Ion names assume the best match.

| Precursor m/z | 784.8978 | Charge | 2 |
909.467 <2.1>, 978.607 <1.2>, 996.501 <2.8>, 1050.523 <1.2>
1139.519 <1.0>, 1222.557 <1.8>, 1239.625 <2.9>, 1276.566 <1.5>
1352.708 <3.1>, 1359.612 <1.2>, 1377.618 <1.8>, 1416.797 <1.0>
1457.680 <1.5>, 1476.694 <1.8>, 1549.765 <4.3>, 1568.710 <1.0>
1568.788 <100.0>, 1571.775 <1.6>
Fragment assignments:
909.467  y8
996.501  y9 +S
1239.625  y11 +N[Deamidated]K
1352.708  y12 +I
1222.557  b11
1568.788  p
Putative IDs:
1. SEIN[Deamidated]KSSFNVDLSK (highly likely)
Modified residues: deamidation on N4; Molecular formula: C67H109N17O26; Theoretical neutral mass: 1567.7730 Da; Mass error: +5.1 ppm; Bonds covered: 5 of 13; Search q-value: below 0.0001; Species: Chryseobacterium nematophagum; Measured neutral mass: 1567.781 Da; Order taken from the database: S1-E2, N4-K5, S7-D11, L12-K14

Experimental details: Source species: Chryseobacterium nematophagum. Sample conditions: material: culture supernatant (secreted proteins); genotype: wild type; time: overnight culture; extract: TCA precipitation. The sample was digested using trypsin. MS instrument: timsTOF HT.